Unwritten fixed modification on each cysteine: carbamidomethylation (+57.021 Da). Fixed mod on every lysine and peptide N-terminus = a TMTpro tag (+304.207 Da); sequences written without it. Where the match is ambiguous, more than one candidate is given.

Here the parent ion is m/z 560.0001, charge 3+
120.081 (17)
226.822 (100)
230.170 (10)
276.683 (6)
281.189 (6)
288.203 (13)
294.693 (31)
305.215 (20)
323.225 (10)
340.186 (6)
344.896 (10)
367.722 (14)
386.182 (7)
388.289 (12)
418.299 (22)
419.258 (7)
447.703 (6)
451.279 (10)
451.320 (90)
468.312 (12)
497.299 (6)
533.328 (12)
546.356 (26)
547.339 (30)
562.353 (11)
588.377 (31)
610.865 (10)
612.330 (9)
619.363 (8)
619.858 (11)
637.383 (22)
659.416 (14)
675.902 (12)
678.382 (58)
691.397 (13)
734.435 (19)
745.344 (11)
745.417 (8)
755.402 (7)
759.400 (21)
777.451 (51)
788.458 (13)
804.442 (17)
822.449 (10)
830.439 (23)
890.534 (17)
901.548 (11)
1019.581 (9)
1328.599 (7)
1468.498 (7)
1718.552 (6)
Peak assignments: y1 +K = 451.320, y2 +H = 588.377, y2++ = 294.693, y3 +A = 659.416, y4 +E = 788.458, y5 +I = 901.548, y5++ = 451.279, b1 +L = 418.299, b2 +E = 547.339, b3 +M = 678.382, b4 +V = 777.451, b5 +I = 890.534, b6 +E = 1019.581, cleaved tag = 305.215
Top hit: LEMVIEAHK (almost certain)
Elemental formula: C63[13C]14H130N14[15N]4O20S
Monoisotopic mass: 1676.9781 Da
Intensity explained: 44%
Cleavages seen: 8 of 8
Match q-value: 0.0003
Protein: Bdellovibrio beta-sandwich domain-containing protein (Bd3812, Q6MGV9)
Location: 104-112
Observed mass: 1676.978 Da

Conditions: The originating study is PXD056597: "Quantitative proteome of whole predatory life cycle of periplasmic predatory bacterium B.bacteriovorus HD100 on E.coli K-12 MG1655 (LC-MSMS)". The sample under study is from Bdellovibrio bacteriovorus HD100. Conditions of this sample: strain: HD100 and K-12 MG1655; material: cell pellet; genotype: wild type; medium: Ca/HEPES buffer. The digesting enzyme was trypsin. Instrument = Orbitrap Fusion Lumos.